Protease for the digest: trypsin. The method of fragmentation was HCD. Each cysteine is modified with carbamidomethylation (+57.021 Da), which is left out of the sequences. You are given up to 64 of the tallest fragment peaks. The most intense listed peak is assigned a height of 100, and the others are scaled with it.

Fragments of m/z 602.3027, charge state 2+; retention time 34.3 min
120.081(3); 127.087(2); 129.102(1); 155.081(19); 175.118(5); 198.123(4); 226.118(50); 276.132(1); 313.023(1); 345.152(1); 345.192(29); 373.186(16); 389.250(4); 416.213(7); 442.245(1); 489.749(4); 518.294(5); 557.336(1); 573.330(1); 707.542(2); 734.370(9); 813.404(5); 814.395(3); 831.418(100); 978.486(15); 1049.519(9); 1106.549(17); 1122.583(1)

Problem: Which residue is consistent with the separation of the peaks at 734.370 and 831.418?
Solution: Measured gap 97.048 versus residue mass 97.053: a match to proline (P).

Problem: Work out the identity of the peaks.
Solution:
  120.08 imm F
  127.09 a2
  155.08 b2
  175.12 y1
  198.12 a3
  226.12 b3
  276.13 int GAF
  345.19 a4
  373.19 b4
  389.25 y3
  416.21 y7²⁺
  489.75 y8²⁺
  518.29 y4
  734.37 y6
  813.40 y7-H2O
  814.40 y7-NH3
  831.42 y7
  978.49 y8
  1049.52 y9
  1106.55 y10

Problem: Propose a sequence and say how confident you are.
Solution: PGAFPSEETLR (0.99)

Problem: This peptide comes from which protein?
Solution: Oncostatin-M (OSM, P13725), residues 78 to 88.

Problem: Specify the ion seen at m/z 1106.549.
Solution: Ion y10 is the peak at m/z 1106.549: the last 10 residues (GAFPSEETLR), charge 1+.